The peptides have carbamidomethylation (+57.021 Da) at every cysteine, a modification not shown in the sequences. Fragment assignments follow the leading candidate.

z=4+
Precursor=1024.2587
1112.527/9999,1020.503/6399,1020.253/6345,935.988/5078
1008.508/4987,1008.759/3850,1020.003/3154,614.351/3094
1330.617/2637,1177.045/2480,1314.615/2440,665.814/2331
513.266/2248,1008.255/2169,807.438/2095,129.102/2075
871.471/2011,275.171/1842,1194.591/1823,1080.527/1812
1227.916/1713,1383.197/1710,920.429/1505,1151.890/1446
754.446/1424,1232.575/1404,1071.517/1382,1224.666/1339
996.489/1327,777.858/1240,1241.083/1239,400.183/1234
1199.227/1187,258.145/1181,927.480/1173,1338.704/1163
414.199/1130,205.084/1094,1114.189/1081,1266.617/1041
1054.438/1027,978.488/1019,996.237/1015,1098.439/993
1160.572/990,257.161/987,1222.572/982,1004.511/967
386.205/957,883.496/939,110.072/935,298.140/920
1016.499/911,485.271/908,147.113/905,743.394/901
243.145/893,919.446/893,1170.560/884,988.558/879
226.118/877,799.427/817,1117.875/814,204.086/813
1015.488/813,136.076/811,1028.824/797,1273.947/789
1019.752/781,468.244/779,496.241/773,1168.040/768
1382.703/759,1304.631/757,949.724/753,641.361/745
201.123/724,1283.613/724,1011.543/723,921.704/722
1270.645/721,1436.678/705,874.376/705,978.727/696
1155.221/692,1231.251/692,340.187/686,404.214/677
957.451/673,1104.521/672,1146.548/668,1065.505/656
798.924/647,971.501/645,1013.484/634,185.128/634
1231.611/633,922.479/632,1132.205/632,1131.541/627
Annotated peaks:
- 147.11: y1+ +K
- 275.17: y2+ +Q
- 404.21: y3+ +E
- 614.35: y5+ +PL
- 743.39: y6+ +E
- 971.50: y8+ +VE
- 1330.62: y11+ +PM[Oxidation]D
- 665.81: y11++
- 777.86: y13++ +SH
- 920.43: y16++ +VGE
- 1112.53: y20++
- 1177.05: y21++ +E
- 1241.08: y22++ +Q
- 1314.62: y23++ +F
- 919.45: y24+++ +K
- 957.45: y25+++ +N
- 1114.19: y29+++
- 1151.89: y30+++ +L
- 1194.59: y31+++ +K
- 185.13: b2+ +IA
- 414.20: b4+ +DN
- 513.27: b5+ +V
- 641.36: b6+ +K
- 754.45: b7+ +L
- 883.50: b8+ +E
- 1011.54: b9+ +Q
- 1224.67: b11+ +NV
- 1338.70: b12+ +N
- 807.44: b14++ +KF
- 871.47: b15++ +Q
- 935.99: b16++ +E
- 1270.65: b23++
- 1382.70: b25++ +SH
- 1117.88: b30+++
- 1273.95: b34+++
- 129.10: y1-H2O+
- 257.16: y2-H2O+
- 258.15: y2-NH3+
- 386.21: y3-H2O+
- 1266.62: y11-CH4SO+
- 1080.53: y20-CH4SO++
- 1168.04: y21-H2O++
- 1232.58: y22-NH3++
- 496.24: b5-NH3+
- 798.92: b14-NH3++
- 927.48: b16-NH3++
- 485.27: a5+
- 1008.26: parent-CH4SO++++
- 1019.75: parent-H2O++++
- 1020.00: parent-NH3++++
- 201.12: internal-TV
- 243.15: internal-NK
- 340.19: internal-EPL
- 400.18: internal-ADNV
- 468.24: internal-PLEQ
- 110.07: immonium H
- 799.43: b14-NH3++ isotope
- 1008.51: parent-CH4SO++++ isotope
- 1008.76: parent-CH4SO++++ 2nd isotope
- 1020.25: parent-NH3++++ isotope
- 1020.50: parent-NH3++++ 2nd isotope
- 1383.20: b25++ isotope
First choice: IADNVKLEQNVNKFQEPSTVVGESHPM[Oxidation]DVEEPLEQK (99%)
Elemental formula: C176H281N47O63S | Monoisotopic mass: 4092.9950 Da | Error: +2.6 ppm | Explained intensity: 77% | Cleavages seen: 22 of 35 | Stretches of unproven order: I1-A2, D3-N4, N10-V11, P17-V20, V21-E23, S24-H25, P26-D28, V29-E30, P32-L33

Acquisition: Sample from Arabidopsis thaliana. Sample details: material: aerial parts; treatment: wind 4 m/s for 5 min; genotype: MKK1-TurboID transgenic. Mass spectrometer: Orbitrap Fusion Lumos.